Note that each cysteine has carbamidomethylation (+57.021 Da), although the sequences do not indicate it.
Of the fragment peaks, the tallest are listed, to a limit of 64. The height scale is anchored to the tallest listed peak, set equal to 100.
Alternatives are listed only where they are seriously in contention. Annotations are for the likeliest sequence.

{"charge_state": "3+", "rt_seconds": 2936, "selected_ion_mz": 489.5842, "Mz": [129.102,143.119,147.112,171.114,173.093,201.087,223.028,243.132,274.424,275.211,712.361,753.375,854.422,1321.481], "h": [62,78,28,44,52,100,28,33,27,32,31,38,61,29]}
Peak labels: y1+ 147.112, y6+ 753.375, y7+ 854.422, b2+ 171.114, y1-H2O+ 129.102, a2+ 143.119, int AE-CO 173.093, int AE 201.087, int EL 243.132
Interpretation: VAEAELTDEAYKK
Confidence in the match: probable, 90%
Formula: C64H103N15O24
Theoretical neutral mass: 1465.7300 Da
Precursor mass error: +0.5 ppm
Bonds covered: 4 of 12
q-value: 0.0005
Organism: Streptococcus pneumoniae
Neutral mass: 1465.731 Da

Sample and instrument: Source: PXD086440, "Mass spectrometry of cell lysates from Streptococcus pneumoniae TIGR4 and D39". The study's record names Streptococcus pneumoniae TIGR4 and Streptococcus pneumoniae D39. The enzyme used for digestion was trypsin. The instrument used was Q Exactive HF.